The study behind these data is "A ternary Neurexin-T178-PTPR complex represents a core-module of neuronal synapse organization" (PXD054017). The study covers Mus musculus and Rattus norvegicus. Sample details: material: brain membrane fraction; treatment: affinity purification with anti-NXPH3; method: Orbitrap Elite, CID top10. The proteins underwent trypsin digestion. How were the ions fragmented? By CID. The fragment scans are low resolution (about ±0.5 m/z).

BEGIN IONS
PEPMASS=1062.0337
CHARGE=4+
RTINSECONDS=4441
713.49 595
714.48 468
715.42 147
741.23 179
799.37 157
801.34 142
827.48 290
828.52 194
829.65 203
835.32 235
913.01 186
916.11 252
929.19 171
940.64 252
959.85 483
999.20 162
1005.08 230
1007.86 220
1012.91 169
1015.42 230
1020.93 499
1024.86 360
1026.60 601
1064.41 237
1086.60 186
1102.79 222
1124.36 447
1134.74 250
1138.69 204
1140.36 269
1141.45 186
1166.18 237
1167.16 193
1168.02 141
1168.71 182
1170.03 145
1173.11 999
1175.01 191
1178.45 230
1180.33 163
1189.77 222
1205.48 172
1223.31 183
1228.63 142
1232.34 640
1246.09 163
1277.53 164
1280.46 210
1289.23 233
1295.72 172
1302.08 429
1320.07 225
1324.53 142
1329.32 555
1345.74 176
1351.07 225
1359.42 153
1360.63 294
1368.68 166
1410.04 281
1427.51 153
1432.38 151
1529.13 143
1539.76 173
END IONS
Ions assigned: y6+ = 713.49 | y7+ = 827.48 | y7+ isotope = 828.52 | y8+ = 940.64 | y17++ = 959.85 | y20++ = 1124.36 | y10+ = 1168.71 | y22++ = 1232.34 | y37+++ = 1302.08 | y24++ or b26++ = 1324.53
Assignment: DLIADSNPM(ox)VVANAVAALSEISESHPNSNLLDLNPQNINK at M+1 (moderate, 70%)
Measured neutral mass: 4244.106 Da (M+1 peak)